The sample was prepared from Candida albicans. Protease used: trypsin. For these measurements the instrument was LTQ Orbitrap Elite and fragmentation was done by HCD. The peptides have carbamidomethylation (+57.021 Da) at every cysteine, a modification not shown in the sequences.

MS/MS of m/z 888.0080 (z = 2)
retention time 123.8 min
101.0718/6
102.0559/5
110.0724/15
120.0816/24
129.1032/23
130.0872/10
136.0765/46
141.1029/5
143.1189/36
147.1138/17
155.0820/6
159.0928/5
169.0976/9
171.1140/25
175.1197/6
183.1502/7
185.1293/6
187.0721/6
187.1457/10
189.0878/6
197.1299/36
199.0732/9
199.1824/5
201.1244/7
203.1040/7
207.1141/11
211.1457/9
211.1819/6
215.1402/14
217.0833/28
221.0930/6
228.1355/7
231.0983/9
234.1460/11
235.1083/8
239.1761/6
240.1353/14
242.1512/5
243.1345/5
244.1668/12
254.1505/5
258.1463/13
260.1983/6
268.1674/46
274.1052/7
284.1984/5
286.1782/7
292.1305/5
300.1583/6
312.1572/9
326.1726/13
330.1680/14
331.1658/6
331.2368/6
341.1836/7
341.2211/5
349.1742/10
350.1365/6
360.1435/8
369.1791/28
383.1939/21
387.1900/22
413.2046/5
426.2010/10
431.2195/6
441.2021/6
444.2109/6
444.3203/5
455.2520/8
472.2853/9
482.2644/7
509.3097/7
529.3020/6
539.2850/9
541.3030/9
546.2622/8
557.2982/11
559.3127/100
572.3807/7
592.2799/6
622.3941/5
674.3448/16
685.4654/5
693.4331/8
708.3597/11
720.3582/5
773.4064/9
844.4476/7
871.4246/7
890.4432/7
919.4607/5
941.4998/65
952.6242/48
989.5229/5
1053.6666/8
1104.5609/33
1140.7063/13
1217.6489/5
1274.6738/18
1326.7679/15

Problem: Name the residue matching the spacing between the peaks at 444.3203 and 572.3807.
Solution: The peaks are 128.0604 apart, matching glutamine (Q) with residue mass 128.0586.

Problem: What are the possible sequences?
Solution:
  ITAYGESTPGLLQLAIK, 99%

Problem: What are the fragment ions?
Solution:
m/z 952.6242: y9
m/z 136.0765: immonium Y
m/z 268.1674: b3-H2O
m/z 197.1299: b2-H2O
m/z 129.1032: y1-H2O
m/z 147.1138: y1
m/z 1326.7679: y13
m/z 215.1402: b2
m/z 1140.7063: y11
m/z 187.1457: a2
m/z 130.0872: y1-NH3
m/z 1053.6666: y10
m/z 509.3097: internal-PGLLQ
m/z 286.1782: b3
m/z 274.1052: internal-GES
m/z 572.3807: y5
m/z 350.1365: internal-YGE
m/z 260.1983: y2
m/z 331.2368: y3
m/z 101.0718: immonium Q
m/z 102.0559: immonium E
m/z 444.3203: y4
m/z 685.4654: y6
m/z 284.1984: internal-GLL
m/z 622.3941: internal-PGLLQL
m/z 292.1305: internal-AYG